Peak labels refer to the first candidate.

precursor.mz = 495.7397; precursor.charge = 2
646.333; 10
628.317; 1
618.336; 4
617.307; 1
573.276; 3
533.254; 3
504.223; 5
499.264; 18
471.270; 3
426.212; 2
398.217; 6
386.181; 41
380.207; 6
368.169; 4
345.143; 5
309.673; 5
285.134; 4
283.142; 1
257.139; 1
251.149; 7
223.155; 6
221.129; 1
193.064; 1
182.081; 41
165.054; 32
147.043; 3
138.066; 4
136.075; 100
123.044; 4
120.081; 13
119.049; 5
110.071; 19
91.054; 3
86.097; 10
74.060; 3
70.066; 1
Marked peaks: a1 = 74.060; imm. L/I = 86.097; imm. H = 110.071; imm. F = 120.081; imm. Y = 136.075; y1 = 182.081; a2 = 221.129; internal HI-CO = 223.155; internal HI = 251.149; internal FH-CO = 257.139; internal FH = 285.134; y2 = 345.143; b3-H2O = 368.169; b3 = 386.181; internal FHI = 398.217; a4 = 471.270; b4 = 499.264; a5 = 618.336; b5-H2O = 628.317; b5 = 646.333
Rank 1: TFHIFYY - 90%
Error: +0.1 ppm
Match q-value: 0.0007
Precursor neutral mass: 989.465 Da
Order taken from the database: T1-H3

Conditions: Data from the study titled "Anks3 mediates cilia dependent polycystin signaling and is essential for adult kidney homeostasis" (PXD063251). Organism: Mus musculus. Sample conditions: strain: Pkd1 flox/flox; Pax8rtTA; TetOCre; material: primary kidney cell culture; extract: anti-Anks3 immunoprecipitate, 75 kDa gel band. Digestion of the proteins employed trypsin. Acquired on Q Exactive Plus.